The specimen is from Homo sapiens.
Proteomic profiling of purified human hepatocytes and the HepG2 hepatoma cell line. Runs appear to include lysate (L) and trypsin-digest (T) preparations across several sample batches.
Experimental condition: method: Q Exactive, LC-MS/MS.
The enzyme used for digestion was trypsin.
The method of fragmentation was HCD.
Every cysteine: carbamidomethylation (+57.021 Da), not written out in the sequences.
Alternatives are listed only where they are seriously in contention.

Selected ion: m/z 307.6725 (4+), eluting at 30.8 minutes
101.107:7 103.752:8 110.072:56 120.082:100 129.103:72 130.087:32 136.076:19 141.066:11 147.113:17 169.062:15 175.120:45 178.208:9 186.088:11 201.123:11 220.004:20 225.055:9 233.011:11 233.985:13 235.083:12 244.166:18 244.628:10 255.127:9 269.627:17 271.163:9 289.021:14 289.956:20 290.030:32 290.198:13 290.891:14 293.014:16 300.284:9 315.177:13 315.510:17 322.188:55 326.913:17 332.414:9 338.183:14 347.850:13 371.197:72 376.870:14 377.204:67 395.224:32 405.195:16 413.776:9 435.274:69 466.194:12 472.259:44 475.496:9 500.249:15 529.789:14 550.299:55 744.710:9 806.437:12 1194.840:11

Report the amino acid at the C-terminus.
Arginine (R).

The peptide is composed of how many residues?
A total of 10 residues.

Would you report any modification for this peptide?
No reportable modification.

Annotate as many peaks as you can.
- y1 +R, 175.120
- y2 +F, 322.188
- y3 +L, 435.274
- y4 +D, 550.299
- y7 2+ +HQK, 472.259
- y7 3+, 315.177
- y9 3+ +AN, 376.870
- b4-NH3, 405.195
- imm. K, 101.107
- imm. H, 110.072
- imm. F, 120.082

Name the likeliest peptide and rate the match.
1) VANHQKDLFR 0.99

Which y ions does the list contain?
y1, y2, y3, y4, y7 and y9.

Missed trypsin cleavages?
The chain stayed uncut after K6, which makes 1.